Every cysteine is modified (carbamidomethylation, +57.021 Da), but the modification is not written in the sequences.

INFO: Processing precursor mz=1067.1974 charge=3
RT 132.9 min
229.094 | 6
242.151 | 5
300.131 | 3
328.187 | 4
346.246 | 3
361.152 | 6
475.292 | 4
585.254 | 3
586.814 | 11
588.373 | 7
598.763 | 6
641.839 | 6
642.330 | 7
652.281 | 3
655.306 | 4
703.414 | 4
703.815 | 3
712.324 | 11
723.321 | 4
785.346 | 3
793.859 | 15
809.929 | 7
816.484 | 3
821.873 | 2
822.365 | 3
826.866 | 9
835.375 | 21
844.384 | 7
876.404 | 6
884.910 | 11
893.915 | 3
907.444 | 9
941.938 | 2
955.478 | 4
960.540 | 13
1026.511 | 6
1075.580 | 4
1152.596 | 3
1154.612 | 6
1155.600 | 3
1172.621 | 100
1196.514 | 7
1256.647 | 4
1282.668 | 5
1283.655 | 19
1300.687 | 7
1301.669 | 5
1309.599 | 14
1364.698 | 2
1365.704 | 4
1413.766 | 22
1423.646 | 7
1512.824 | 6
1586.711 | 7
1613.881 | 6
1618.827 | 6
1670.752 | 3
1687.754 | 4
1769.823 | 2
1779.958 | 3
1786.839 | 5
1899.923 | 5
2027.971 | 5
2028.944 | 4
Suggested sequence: NNAGTGHAALCELNYTVLQPDGSIDIEKAK (prob. 99%)
Monoisotopic mass: 3198.5615 Da | Precursor error: +2.8 ppm | Bonds covered: 19 of 29 | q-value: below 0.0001 | From protein: Probable malate:quinone oxidoreductase 2 (mqo2, P65424) | Taxon: Staphylococcus aureus | Measured neutral mass: 3198.570 Da
Annotated peaks: 229.094 -> b(2) | 242.151 -> int(LQ) | 300.131 -> b(3) | 346.246 -> y(3) | 475.292 -> y(4) | 585.254 -> int(PDGSID) | 586.814 -> y(11)^2 | 588.373 -> y(5) | 598.763 -> b(12)^2 | 641.839 -> y(12)-18^2 | 642.330 -> y(12)-17^2 | 652.281 -> b(7) | 655.306 -> b(13)^2 | 703.815 -> b(14)-17^2 | 712.324 -> b(14)^2 | 723.321 -> b(8) | 785.346 -> b(15)-17^2 | 793.859 -> b(15)^2 | 816.484 -> y(7) | 835.375 -> b(16)-18^2 | 844.384 -> b(16)^2 | 884.910 -> b(17)-18^2 | 893.915 -> b(17)^2 | 907.444 -> b(10) | 941.938 -> b(18)-17^2 | 960.540 -> y(9) | 1075.580 -> y(10) | 1154.612 -> y(11)-18 | 1155.600 -> y(11)-17 | 1172.621 -> y(11) | 1196.514 -> b(12) | 1282.668 -> y(12)-18 | 1283.655 -> y(12)-17 | 1300.687 -> y(12) | 1309.599 -> b(13) | 1413.766 -> y(13) | 1423.646 -> b(14) | 1512.824 -> y(14) | 1586.711 -> b(15) | 1613.881 -> y(15) | 1687.754 -> b(16) | 1786.839 -> b(17) | 1899.923 -> b(18) | 2027.971 -> b(19)

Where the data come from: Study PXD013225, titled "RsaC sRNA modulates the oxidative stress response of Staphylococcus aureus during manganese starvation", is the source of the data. Derived from Staphylococcus aureus. Experimental condition: material: cytoplasmic proteins; method: label-free nanoLC-MS/MS. Cleaved with trypsin.